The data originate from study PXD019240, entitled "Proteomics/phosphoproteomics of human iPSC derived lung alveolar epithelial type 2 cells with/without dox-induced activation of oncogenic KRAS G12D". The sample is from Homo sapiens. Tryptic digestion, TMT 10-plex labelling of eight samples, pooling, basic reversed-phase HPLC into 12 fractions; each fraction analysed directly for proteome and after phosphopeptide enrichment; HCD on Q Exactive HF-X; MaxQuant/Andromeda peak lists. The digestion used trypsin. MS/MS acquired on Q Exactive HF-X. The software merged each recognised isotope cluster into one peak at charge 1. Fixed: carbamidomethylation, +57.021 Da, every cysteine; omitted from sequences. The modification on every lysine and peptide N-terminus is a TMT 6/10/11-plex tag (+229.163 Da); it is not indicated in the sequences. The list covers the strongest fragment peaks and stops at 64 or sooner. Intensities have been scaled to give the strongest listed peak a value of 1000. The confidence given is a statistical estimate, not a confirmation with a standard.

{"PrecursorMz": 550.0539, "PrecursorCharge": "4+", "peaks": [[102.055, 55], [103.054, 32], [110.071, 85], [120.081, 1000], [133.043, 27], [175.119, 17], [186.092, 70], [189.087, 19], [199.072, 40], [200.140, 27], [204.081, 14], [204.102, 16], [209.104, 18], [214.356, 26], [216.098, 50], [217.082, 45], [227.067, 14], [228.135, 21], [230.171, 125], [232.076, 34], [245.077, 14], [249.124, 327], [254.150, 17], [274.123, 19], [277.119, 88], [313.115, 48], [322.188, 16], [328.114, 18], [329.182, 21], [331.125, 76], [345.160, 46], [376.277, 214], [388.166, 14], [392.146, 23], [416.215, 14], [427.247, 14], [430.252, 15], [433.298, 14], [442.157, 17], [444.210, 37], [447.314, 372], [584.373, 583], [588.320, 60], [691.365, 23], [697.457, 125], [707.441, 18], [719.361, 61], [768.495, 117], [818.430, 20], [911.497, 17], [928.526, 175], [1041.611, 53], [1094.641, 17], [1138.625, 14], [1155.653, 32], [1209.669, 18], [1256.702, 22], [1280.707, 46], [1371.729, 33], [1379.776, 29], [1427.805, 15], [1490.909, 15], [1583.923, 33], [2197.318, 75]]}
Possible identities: {"ATEGMVVADKNCSK": "90%"}
Mods: only the fixed ones; Elemental formula: C84[13C]12H164N21[15N]3O29S2; Monoisotopic mass: 2196.1851 Da; Backbone bonds with an ion: 7 of 13; Source protein: Proteasome subunit beta type-7 (PSMB7, Q99436); Protein's organism: Homo sapiens; Order not shown by the fragments: A1-G4, K10-S13
Peak assignments: immonium E 102.06 | immonium C(cam) 133.04 | intact tag 230.17 | y1+ 376.28 | b4+ 588.32 | a5+ 691.37 | b5+ 719.36 | b6+ 818.43 | y5+ 1094.64 | y6+ 1209.67 | y7+ 1280.71 | y8+ 1379.78